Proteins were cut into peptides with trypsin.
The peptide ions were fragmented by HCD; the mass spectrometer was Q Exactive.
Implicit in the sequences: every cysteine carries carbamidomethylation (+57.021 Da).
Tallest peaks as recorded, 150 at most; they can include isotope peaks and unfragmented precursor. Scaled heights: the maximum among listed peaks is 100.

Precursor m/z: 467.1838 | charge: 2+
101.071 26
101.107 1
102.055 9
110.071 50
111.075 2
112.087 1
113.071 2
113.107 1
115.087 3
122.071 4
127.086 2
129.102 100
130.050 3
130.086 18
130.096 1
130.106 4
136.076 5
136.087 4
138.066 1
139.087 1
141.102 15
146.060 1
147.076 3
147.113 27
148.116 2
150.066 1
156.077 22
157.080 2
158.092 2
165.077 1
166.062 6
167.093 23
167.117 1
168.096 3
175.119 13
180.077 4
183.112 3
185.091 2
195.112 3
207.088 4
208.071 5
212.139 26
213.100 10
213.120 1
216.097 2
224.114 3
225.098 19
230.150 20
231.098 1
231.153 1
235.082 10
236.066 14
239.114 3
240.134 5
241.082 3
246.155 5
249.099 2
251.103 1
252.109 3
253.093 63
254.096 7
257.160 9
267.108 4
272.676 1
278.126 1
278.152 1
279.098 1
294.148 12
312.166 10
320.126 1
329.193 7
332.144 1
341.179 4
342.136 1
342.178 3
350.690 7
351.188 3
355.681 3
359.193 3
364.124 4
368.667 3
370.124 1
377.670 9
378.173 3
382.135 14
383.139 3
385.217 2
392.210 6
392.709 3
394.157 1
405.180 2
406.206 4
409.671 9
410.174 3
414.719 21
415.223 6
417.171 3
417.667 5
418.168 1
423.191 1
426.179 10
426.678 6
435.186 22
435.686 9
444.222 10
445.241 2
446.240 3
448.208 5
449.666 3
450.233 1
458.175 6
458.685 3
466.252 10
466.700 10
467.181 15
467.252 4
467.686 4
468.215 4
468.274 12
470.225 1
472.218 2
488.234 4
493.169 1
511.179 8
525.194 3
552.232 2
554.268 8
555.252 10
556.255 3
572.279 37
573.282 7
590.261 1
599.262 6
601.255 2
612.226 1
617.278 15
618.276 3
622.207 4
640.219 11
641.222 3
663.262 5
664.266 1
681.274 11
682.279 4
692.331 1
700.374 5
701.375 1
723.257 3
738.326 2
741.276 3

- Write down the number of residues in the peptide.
  Peptide length = 7 residues.

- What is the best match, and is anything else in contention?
  N(+0.98)HEEEM(+15.99)K, 99%

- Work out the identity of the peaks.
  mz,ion
101.107,immonium K
102.055,immonium E
110.071,immonium H
111.075,immonium H isotope
129.102,y(1)-H2O
130.086,y(1)-NH3
147.113,y(1)
148.116,y(1) isotope
225.098,a(2)
230.150,y(2)-CH4SO
231.153,y(2)-CH4SO isotope
235.082,b(2)-H2O
236.066,b(2)-NH3
253.093,b(2)
254.096,b(2) isotope
294.148,y(2)
359.193,y(3)-CH4SO
364.124,b(3)-H2O
377.670,y(6)-CH4SO++
378.173,y(6)-CH4SO++ isotope
382.135,b(3)
383.139,b(3) isotope
405.180,y(3)-H2O
409.671,y(6)++
410.174,y(6)++ isotope
423.191,y(3)
435.186,p-CH4SO++
435.686,p-CH4SO++ isotope
458.175,p-H2O++
467.181,p++
467.686,p++ isotope
488.234,y(4)-CH4SO
493.169,b(4)-H2O
511.179,b(4)
525.194,int. HEEE
552.232,y(4)
612.226,a(5)
617.278,y(5)-CH4SO
618.276,y(5)-CH4SO isotope
622.207,b(5)-H2O
640.219,b(5)
641.222,b(5) isotope
663.262,y(5)-H2O
664.266,y(5)-H2O isotope
681.274,y(5)
682.279,y(5) isotope
723.257,b(6)-CH4SO

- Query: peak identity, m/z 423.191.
  It is y(3) at m/z 423.191: the last 3 residues (EMK), charge 1+.

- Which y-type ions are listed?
  y1, y2, y3, y4, y5 and y6.